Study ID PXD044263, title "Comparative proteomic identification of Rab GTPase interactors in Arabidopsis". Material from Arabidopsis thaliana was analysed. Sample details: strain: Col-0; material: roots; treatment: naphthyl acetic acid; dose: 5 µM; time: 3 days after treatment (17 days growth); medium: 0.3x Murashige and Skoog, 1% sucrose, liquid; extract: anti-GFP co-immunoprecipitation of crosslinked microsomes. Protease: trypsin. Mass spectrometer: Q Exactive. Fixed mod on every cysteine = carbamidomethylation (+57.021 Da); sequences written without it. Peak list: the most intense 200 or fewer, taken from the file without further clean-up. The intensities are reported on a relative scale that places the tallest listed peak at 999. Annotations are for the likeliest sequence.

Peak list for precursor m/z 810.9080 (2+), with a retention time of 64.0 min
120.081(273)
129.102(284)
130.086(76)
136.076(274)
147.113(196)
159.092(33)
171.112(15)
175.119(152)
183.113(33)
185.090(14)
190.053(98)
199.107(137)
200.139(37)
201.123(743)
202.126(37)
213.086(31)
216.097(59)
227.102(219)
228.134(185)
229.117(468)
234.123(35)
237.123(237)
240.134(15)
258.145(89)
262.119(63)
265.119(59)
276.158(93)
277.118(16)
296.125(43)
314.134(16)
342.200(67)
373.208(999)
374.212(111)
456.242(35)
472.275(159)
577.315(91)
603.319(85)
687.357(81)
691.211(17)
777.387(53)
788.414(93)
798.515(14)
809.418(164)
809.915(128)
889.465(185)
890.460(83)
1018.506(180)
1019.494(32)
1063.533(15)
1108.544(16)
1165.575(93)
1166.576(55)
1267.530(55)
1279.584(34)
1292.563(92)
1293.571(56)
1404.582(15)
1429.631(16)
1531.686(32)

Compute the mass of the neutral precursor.
1619.801 Da, found by subtracting 1.00728 from the m/z and multiplying the difference by 2.

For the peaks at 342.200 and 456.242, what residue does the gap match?
That is a gap of 114.042, so it matches asparagine (N) (residue mass 114.043).

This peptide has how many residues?
The peptide has 14 residues.

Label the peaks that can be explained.
120.081 → imm F
129.102 → y1-H2O
130.086 → y1-NH3
147.113 → y1
199.107 → PE-CO internal
200.139 → LN-CO internal
201.123 → a2
202.126 → a2 isotope
216.097 → SQ internal
227.102 → PE internal
228.134 → LN internal
229.117 → b2
234.123 → NF-CO internal
258.145 → y2-H2O
262.119 → NF internal
276.158 → y2
277.118 → FE internal
342.200 → b3
373.208 → y3
374.212 → y3 isotope
456.242 → b4
472.275 → y4
603.319 → b5
687.357 → y6
788.414 → y7
889.465 → y8
1018.506 → y9
1165.575 → y10
1166.576 → y10 isotope

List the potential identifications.
DLLNFETTSQVPEK
Confidence: confident, 99%